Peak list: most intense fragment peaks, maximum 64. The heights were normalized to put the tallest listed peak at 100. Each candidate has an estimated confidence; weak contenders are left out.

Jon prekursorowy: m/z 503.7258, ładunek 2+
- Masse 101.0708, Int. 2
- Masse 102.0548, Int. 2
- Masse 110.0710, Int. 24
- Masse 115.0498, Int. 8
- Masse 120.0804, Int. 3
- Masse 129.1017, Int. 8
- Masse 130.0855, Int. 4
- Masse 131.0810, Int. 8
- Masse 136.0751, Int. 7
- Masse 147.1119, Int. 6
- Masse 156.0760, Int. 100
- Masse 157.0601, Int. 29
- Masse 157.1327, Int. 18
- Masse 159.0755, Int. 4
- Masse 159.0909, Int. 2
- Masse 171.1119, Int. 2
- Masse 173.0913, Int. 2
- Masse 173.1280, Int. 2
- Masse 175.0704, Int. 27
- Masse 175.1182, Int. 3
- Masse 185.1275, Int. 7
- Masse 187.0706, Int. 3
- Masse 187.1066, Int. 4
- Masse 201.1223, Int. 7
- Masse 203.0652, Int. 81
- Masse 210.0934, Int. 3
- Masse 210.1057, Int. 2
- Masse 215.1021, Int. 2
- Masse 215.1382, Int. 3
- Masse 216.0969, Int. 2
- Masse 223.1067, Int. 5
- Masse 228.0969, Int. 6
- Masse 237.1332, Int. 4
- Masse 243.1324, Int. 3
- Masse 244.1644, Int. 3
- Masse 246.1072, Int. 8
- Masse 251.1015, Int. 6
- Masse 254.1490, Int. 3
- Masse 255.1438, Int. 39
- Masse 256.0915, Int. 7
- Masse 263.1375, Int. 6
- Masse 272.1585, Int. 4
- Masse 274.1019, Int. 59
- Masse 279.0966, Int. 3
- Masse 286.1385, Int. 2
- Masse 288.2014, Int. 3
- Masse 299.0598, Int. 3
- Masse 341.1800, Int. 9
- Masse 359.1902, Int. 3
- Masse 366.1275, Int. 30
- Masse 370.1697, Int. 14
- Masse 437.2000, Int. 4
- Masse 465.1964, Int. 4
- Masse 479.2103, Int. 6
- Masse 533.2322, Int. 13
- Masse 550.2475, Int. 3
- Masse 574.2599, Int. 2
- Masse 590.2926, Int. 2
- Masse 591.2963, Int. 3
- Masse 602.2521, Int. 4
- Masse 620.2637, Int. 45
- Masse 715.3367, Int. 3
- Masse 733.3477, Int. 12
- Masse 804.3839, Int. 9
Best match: SDALSYDVH
Confidence: almost certain, 99%
Elemental formula: C43H63N11O17 | Backbone bonds with an ion: 7 of 8 | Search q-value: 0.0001 | Source protein: Gelsolin-like protein 1 (LOC116300251, A0A6P8IEX9) | Peptide ends: one end was not made by the enzyme | Stretches of unproven order: S1-D2
Assigned peaks: 156.0760 is y1 | 203.0652 is b2 | 274.1019 is b3 | 620.2637 is y5 | 255.1438 is y2 | 366.1275 is int(SYD) | 175.0704 is a2 | 110.0710 is imm H | 157.1327 is int(AL-CO) | 370.1697 is y3 | 533.2322 is y4 | 733.3477 is y6 | 804.3839 is y7 | 246.1072 is a3 | 185.1275 is int(AL) | 136.0751 is imm Y | 201.1223 is int(LS) | 256.0915 is b3-H2O | 479.2103 is int(LSYD) | 251.1015 is int(SY) | 223.1067 is int(SY-CO) | 602.2521 is y5-H2O | 465.1964 is int(SYDV) | 272.1585 is int(ALS) | 237.1332 is y2-H2O | 187.1066 is int(DV-CO) | 159.0755 is int(DA-CO) | 187.0706 is int(DA) | 279.0966 is int(YD) | 254.1490 is int(ALS-H2O) | 715.3367 is y6-H2O | 173.1280 is int(LS-CO) | 215.1021 is int(DV)

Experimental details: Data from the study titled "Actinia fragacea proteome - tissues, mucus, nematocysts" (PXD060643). Origin (species): Actinia fragacea. The sample: extract: SDT buffer protein extract, trypsin digest. The proteins underwent trypsin digestion. Spectra from Q Exactive HF, fragmentation method HCD.